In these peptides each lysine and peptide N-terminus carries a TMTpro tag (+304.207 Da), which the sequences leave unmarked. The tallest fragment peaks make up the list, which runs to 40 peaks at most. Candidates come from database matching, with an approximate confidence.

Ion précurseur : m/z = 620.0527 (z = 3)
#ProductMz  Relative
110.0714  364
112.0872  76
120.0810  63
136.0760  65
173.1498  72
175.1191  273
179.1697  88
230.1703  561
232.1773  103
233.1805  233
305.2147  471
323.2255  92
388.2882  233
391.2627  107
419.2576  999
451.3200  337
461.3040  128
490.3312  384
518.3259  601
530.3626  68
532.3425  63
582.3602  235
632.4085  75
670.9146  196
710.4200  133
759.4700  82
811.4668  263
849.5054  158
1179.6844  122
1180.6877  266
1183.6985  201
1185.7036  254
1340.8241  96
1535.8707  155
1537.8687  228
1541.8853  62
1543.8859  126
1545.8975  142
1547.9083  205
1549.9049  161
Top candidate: NVPKTQMK
Reliability: 0.99
Modified residues: only the fixed ones
Elemental formula: C64[13C]21H147N15[15N]6O21S
Calculated mass: 1857.1328 Da
Precursor mass error: +1.9 ppm
Bonds covered: 6 of 7
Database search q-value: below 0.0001
From protein: Aminoacyl tRNA synthase complex-interacting multifunctional protein 2 (AIMP2, Q13155)
Residues whose order the peaks leave open: P3-K4
Ions assigned: 419.2576: b1 | 518.3259: b2 | 305.2147: intact tag | 490.3312: a2 | 451.3200: y1 | 811.4668: y4 | 582.3602: y2 | 670.9146: y6++ | 710.4200: y3 | 391.2627: a1 | 1340.8241: y6 | 759.4700: internal PKTQ

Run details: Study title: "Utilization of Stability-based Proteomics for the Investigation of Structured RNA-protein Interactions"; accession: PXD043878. The biological material was derived from Homo sapiens. The peptides result from digestion with trypsin. Recorded with HCD fragmentation (instrument: Orbitrap Exploris 480).